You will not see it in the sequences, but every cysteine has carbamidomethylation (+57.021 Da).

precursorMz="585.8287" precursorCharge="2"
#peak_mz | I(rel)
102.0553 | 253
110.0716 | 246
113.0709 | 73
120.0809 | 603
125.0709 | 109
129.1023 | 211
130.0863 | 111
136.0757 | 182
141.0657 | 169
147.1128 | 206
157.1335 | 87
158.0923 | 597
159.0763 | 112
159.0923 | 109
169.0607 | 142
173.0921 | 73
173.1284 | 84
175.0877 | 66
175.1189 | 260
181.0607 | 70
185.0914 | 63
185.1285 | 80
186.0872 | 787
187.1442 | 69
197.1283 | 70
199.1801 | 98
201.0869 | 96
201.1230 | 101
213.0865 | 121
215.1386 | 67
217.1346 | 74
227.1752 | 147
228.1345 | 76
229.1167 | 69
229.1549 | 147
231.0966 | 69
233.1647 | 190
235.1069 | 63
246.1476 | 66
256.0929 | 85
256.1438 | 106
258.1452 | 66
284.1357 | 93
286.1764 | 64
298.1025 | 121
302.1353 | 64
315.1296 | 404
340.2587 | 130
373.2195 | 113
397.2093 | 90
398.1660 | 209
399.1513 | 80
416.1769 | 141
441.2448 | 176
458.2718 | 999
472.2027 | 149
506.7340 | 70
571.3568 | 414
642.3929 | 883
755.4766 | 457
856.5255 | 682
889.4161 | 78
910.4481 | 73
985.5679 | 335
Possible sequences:
#1 NAETLAIPSVR, probability 0.99
Error: +2.1 ppm
Precursor neutral mass: 1169.643 Da
Residues whose order the peaks leave open: N1-A2, P8-V10
Fragment ions: 458.27: y4 | 642.39: y6 | 186.09: b2 | 856.53: y8 | 158.09: a2 | 755.48: y7 | 571.36: y5 | 315.13: b3 | 985.57: y9 | 175.12: y1 | 102.06: imm E | 398.17: b4-H2O | 441.24: y4-NH3 | 169.06: b2-NH3 | 416.18: b4 | 213.09: internal ET-H2O | 298.10: b3-NH3 | 201.09: internal AE | 157.13: internal LA-CO | 399.15: b4-NH3 | 185.13: internal LA | 173.09: internal AE-CO | 197.13: internal TL-H2O | 187.14: internal TL-CO | 231.10: internal ET | 215.14: internal TL | 302.14: internal AET | 286.18: internal TLA | 185.09: internal PS

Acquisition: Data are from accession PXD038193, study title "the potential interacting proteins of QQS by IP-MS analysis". The sample material stems from Arabidopsis thaliana. The sample: material: anthers; time: flower stage 12-15; genotype: QQS overexpression (35S:QQS-Flag); extract: anti-FLAG immunoprecipitation. For digestion, trypsin was used. Which instrument and fragmentation? LTQ and HCD.